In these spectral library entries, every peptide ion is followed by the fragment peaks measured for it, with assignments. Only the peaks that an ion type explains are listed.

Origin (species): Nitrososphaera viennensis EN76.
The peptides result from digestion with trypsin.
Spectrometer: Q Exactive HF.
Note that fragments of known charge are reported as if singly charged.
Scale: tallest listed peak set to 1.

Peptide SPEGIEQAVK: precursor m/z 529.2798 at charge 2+
* 970.519	0.988 y9
* 873.465	0.591 y8
* 856.443	0.058 y8-NH3
* 855.453	0.107 y8-H2O
* 744.424	0.659 y7
* 687.401	0.102 y6
* 574.319	0.182 y5
* 445.276	0.081 y4
* 371.155	0.052 b4
* 329.145	0.038 internal EQA
* 317.218	0.064 y3
* 314.134	0.121 b3
* 296.123	0.063 b3-H2O
* 246.181	0.098 y2
* 227.103	0.147 internal PE
* 199.108	0.093 internal PE-CO
* 185.092	0.422 b2
* 157.097	0.590 a2
* 147.113	0.331 y1
* 130.086	0.127 y1-NH3
* 129.102	0.171 y1-H2O
* 102.055	0.187 imm. E
* 86.097	1.000 imm. L/I
* 84.081	0.112 imm. K-NH3
* 84.045	0.046 imm. E-H2O
Reliability: very strong, 99%